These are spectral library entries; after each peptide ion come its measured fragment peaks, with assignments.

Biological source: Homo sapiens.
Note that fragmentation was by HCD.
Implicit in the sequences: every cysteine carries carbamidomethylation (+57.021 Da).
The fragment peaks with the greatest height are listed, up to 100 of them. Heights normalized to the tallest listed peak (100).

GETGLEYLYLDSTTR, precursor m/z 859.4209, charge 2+
'110.072','2'
'120.081','4'
'129.103','2'
'136.076','8' imm. Y
'141.066','5'
'143.118','6' int GL-CO
'159.077','11' a2
'171.113','6' int GL
'175.119','8' y1
'187.072','18' b2
'201.124','2'
'209.104','2'
'213.087','4' int ET-H2O
'215.140','2' int LE-CO
'227.102','2'
'227.139','6'
'231.098','2' int ET
'243.098','4'
'243.134','5' int LE
'244.166','2'
'249.161','2' int YL-CO
'254.150','4' int TGL-H2O
'255.134','7'
'265.120','2' int EY-CO
'270.108','9' b3-H2O
'272.161','9' int TGL
'276.168','5' y2
'277.155','4' int YL
'288.118','8' b3
'293.113','2' int EY
'298.104','2'
'300.156','6' int GLE
'301.115','2'
'327.131','14' b4-H2O
'329.181','2'
'345.141','9' b4
'355.198','2'
'356.181','7'
'377.216','4' y3
'383.192','5'
'401.204','9' int ETGL
'402.250','2'
'406.198','5' int LEY
'412.220','10'
'413.208','4'
'430.230','16' a5
'438.163','7'
'440.215','12' b5-H2O
'456.170','4'
'458.225','14' b5
'463.219','2' int GLEY
'464.248','39' y4
'465.245','7'
'474.185','2'
'506.226','2'
'532.329','2'
'536.269','2'
'541.265','2'
'542.250','4'
'546.252','4'
'551.247','4'
'559.270','2' a6
'564.268','6'
'569.258','10' b6-H2O
'574.301','2'
'579.274','34' y5
'587.266','9' b6
'619.238','2'
'655.339','2'
'659.331','4'
'662.337','7'
'668.337','2'
'677.354','5'
'692.358','45' y6
'704.333','2'
'705.312','2'
'722.335','2' a7
'732.320','9' b7-H2O
'750.329','9' b7
'761.367','2'
'775.379','2'
'817.394','2'
'837.422','2'
'838.410','2'
'845.403','7' b8-H2O
'850.407','2' precursor-H2O^2
'854.437','2'
'855.421','100' y7
'863.413','4' b8
'968.506','67' y8
'1040.499','2'
'1131.570','85' y9
'1242.585','8'
'1243.610','6'
'1260.612','71' y10
'1323.661','5'
'1373.692','8' y11
'1430.721','10' y12
'1431.721','10' y12 13C
'1531.761','3' y13
Conf.: secure, 99%